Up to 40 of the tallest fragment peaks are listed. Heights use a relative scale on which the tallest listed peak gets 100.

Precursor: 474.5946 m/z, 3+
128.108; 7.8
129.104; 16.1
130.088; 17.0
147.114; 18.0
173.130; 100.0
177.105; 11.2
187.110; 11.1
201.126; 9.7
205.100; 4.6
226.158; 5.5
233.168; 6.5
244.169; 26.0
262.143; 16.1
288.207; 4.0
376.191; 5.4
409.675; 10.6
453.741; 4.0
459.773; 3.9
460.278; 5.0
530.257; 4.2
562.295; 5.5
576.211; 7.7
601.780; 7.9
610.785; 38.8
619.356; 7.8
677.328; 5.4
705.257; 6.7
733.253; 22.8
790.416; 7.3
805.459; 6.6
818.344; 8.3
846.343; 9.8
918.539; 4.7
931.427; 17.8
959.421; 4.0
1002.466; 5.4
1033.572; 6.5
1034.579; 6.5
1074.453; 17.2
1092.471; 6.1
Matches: {"AGFLDLK(cm)DFLPK": 0.75}
Annotation:
129.104,y1-H2O
130.088,y1-NH3
147.114,y1
226.158,y2-H2O
244.169,y2
459.773,y7^2+
619.356,y5
805.459,y6
918.539,y7
1033.572,y8
1034.579,y8 iso1

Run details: Species of origin: Sus scrofa. Conditions of this sample: material: small intestinal submucosa; treatment: decellularized (commercial). Enzyme used for proteolysis: trypsin. Instrument of acquisition: Orbitrap Fusion.